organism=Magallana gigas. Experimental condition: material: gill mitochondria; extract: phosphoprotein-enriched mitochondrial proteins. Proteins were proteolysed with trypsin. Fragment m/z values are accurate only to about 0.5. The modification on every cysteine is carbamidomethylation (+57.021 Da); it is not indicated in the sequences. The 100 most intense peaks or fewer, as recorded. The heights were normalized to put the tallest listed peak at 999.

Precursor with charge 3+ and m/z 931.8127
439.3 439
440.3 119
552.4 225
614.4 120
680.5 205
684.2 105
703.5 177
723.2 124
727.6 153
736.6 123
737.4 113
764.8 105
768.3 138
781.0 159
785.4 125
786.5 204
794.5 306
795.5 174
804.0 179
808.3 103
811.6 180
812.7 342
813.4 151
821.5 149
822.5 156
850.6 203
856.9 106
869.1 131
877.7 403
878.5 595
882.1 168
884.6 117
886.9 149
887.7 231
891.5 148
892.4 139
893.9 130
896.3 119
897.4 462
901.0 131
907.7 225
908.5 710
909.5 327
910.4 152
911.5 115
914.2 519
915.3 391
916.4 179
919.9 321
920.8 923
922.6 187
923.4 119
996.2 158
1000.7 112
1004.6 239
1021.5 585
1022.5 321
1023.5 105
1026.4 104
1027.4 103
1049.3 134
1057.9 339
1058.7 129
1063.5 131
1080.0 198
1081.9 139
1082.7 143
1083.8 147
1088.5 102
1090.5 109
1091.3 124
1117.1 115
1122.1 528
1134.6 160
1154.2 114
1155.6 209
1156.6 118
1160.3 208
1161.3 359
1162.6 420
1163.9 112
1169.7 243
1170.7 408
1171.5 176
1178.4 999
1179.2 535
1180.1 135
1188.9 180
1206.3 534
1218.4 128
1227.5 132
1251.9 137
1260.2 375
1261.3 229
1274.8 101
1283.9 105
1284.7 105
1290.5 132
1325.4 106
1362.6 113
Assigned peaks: 439.3 -> y3 +YTR, 552.4 -> y4 +I, 680.5 -> y5 +Q, 794.5 -> y6 +N, 908.5 -> y7 +N, 1021.5 -> y8 +L, 1134.6 -> y9 +L, 884.6 -> y15^2+, 1170.7 -> y21^2+, 1227.5 -> y22^2+ +L, 614.4 -> b5, 785.4 -> b7 +GN, 1155.6 -> b11, 736.6 -> b14^2+ +QTS, 886.9 -> b17^2+ +STL, 1000.7 -> b19^2+ +LN, 1057.9 -> b20^2+ +N, 1178.4 -> b22^2+ +QI, 440.3 -> y3 isotope, 795.5 -> y6 isotope, 909.5 -> y7 isotope, 1022.5 -> y8 isotope, 1156.6 -> b11 isotope
Ranked matches:
#1 LNLLCGNGALEQTSSTLLNNQIYTR	99%
Backbone bonds with an ion: 14 of 24